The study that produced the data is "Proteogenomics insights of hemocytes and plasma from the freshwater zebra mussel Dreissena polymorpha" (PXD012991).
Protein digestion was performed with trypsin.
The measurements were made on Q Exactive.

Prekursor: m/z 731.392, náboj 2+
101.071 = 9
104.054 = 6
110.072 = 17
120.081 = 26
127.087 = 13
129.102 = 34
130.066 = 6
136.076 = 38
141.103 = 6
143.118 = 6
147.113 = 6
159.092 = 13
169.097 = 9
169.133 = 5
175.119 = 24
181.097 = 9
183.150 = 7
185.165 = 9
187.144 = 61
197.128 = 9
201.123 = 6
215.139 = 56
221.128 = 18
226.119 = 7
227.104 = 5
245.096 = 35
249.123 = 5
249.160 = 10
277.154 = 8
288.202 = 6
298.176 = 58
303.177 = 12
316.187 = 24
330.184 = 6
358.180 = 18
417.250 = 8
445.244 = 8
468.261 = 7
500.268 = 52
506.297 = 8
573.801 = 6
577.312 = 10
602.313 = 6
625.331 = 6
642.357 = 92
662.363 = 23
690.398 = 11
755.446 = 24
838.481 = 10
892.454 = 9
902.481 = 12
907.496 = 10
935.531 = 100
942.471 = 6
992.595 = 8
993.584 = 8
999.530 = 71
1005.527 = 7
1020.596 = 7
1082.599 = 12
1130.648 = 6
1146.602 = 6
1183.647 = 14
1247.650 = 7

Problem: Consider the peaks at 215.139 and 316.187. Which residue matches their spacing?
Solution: The peaks are 101.048 apart, matching threonine (T) with residue mass 101.048.

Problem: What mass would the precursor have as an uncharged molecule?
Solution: 1460.769 Da, found by subtracting 1.00728 from the m/z and multiplying the difference by 2.

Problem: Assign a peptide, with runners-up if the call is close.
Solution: TLTFPM(ox)IPLEAGR
ID confidence: 99%

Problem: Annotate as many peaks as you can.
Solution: imm. M (104.054); imm. F (120.081); y1 (175.119); a2 (187.144); b2-H2O (197.128); b2 (215.139); int(TF-CO) (221.128); int(PM(ox)) (245.096); int(TF) (249.123); b3-H2O (298.176); y3 (303.177); b3 (316.187); int(PM(ox)I) (358.180); b4-H2O (445.244); y9 2+ (500.268); y10 2+ (573.801); y6-NH3 (625.331); y6 (642.357); y7 (755.446); y8-CH4SO (838.481); y8 (902.481); y9-CH4SO (935.531); y9 (999.530); y10-CH4SO (1082.599); y10 (1146.602); y11-CH4SO (1183.647); y11 (1247.650)
Likely interfering peptide: IPQIRDPSLPALSDLPASFR, charge 3, m/z 731.74; its peaks: y5 (577.312); y6 (690.398); y8 (892.454); b8 (907.496)